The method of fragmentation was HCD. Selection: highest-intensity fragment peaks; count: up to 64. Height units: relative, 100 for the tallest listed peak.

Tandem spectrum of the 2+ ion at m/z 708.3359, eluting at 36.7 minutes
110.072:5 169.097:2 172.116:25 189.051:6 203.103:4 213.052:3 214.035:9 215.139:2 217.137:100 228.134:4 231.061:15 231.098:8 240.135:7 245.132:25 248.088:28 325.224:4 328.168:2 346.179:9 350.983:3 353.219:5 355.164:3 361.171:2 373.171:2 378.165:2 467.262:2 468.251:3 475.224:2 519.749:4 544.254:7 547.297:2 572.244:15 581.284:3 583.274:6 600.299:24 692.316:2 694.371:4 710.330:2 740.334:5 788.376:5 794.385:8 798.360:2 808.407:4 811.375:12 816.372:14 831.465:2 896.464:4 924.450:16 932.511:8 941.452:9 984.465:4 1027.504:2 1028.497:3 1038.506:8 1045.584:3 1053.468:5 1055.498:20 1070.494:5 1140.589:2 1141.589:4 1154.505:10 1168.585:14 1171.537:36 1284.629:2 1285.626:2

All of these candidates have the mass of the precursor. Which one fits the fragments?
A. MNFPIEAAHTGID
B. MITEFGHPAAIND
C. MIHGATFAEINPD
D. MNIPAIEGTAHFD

B
Matched b and y ions: 1 for A, 15 for B, 4 for C and 1 for D.

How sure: almost certain, 99%
Marked peaks:
110.072 H immonium
169.097 internal PA
203.103 internal TE-CO
215.139 internal IT
217.137 a2
228.134 internal IN
231.061 y2-NH3
231.098 internal TE
240.135 internal PAA
245.132 b2
248.088 y2
328.168 b3-H2O
346.179 b3
353.219 internal PAAI
361.171 y3
378.165 internal TEF
467.262 internal PAAIN
475.224 b4
583.274 y6-NH3
600.299 y6
788.376 a7
794.385 y8
798.360 b7-H2O
816.372 b7
941.452 y9
984.465 b9
1027.504 a10
1053.468 y10-NH3
1055.498 b10
1070.494 y10
1140.589 a11
1154.505 y11-NH3
1168.585 b11
1171.537 y11
1284.629 y12
1285.626 y12 13C